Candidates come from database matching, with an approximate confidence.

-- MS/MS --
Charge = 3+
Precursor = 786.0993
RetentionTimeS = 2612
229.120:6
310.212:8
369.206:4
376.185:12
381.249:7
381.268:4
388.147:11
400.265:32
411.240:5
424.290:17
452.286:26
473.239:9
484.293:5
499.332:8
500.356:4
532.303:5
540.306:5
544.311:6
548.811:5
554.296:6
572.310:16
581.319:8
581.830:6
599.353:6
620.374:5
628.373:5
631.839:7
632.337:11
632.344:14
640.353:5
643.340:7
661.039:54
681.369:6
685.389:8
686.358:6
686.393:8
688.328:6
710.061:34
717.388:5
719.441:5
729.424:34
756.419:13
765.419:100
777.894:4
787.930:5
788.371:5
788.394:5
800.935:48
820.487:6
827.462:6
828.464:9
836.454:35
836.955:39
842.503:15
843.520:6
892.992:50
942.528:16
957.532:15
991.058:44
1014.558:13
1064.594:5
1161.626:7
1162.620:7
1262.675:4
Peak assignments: b2 at 229.120 | int(PVL) at 310.212 | b3 at 376.185 | int(PVLA) at 381.249 | y3 at 400.265 | int(PVLAA) at 452.286 | b4 at 473.239 | y4 at 499.332 | a5 at 544.311 | b5-H2O at 554.296 | b5 at 572.310 | y10++ at 581.319 | y5 at 628.373 | y11++ at 631.839 | y19+++ at 661.039 | y12++ at 681.369 | b6 at 685.389 | y20+++ at 710.061 | y6 at 729.424 | b7 at 756.419 | y14++ at 765.419 | y15++ at 800.935 | b8 at 827.462 | y16++ at 836.454 | y16++ M+1 at 836.955 | y7 at 842.503 | y17++ at 892.992 | y18++ at 942.528 | y8 at 957.532 | y19++ at 991.058 | y9 at 1014.558 | y20++ at 1064.594 | y10 at 1161.626 | y10 M+1 at 1162.620 | y11 at 1262.675
Top hit: LDFPVLAAPAVTFGDITEVPKR
Reliability: very strong
Other candidates: nothing close
Elemental formula: C110H174N26O31
Calculated mass: 2355.2838 Da
Error: -3.3 ppm
Cleavages seen: 17 of 21
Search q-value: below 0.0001
Order not shown by the fragments: L1-D2, P9-A10, P20-R22

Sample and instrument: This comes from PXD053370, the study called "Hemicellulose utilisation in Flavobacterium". Origin (species): Flavobacterium sp. F52. Experimental condition: strain: DSM2064 (UW101); material: whole cells; medium: minimal A medium with xyloglucan. Proteins were cut into peptides with trypsin. The spectra were recorded on Orbitrap Fusion.